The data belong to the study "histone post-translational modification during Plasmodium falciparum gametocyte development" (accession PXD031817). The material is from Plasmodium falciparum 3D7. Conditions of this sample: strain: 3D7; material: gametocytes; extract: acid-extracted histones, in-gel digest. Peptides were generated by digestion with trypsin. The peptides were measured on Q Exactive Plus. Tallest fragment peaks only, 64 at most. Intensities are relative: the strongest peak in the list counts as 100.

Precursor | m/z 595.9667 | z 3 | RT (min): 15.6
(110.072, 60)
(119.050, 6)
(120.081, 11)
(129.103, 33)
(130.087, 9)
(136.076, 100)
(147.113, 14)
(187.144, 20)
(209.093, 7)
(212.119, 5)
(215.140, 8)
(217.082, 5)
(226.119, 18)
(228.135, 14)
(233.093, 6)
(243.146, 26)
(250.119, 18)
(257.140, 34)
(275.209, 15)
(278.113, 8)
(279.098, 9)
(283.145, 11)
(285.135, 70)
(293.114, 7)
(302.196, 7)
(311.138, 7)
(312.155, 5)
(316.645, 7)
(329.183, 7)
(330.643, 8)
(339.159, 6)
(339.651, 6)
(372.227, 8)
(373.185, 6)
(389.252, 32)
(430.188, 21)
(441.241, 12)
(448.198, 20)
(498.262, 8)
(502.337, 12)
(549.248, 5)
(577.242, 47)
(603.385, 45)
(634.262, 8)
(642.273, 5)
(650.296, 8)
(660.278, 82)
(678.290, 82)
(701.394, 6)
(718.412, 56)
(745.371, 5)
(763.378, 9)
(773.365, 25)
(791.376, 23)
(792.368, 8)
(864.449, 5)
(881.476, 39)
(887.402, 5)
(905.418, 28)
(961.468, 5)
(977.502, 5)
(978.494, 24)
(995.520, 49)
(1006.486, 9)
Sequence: HFYETINYDTINKK
How sure: very strong, 99%
Mods: none; Formula: C82H120N20O25; Mass error: +2.8 ppm; Bonds covered: 12 of 13; Source protein: Uncharacterized protein (PF3D7_0422600, Q8IFP0); Residues: 127-140; Protein's organism: Plasmodium falciparum; Measured neutral mass: 1784.878 Da; Order not fixed by the main ion series: H1-F2
Peak annotations: 110.07 is immonium H, 120.08 is immonium F, 129.10 is y1-H2O, 130.09 is y1-NH3, 136.08 is immonium Y, 147.11 is y1, 187.14 is internal-TI-CO, 215.14 is internal-TI, 217.08 is internal-DT, 228.14 is internal-IN, 243.15 is internal-NK, 250.12 is internal-NY-CO, 257.14 is a2, 275.21 is y2, 278.11 is internal-NY, 279.10 is internal-YD, 283.15 is internal-FY-CO, 285.14 is b2, 293.11 is internal-YE, 302.20 is y5++, 311.14 is internal-FY, 329.18 is internal-TIN, 330.64 is b5-H2O++, 339.65 is b5++, 372.23 is y3-NH3, 389.25 is y3, 430.19 is b3-H2O, 441.24 is y7++, 448.20 is b3, 498.26 is y8++, 502.34 is y4, 549.25 is a4, 577.24 is b4, 603.39 is y5, 650.30 is a5, 660.28 is b5-H2O, 678.29 is b5, 718.41 is y6, 763.38 is a6, 773.37 is b6-H2O, 791.38 is b6, 864.45 is y7-NH3, 881.48 is y7, 887.40 is b7-H2O, 905.42 is b7, 977.50 is y8-H2O, 978.49 is y8-NH3, 995.52 is y8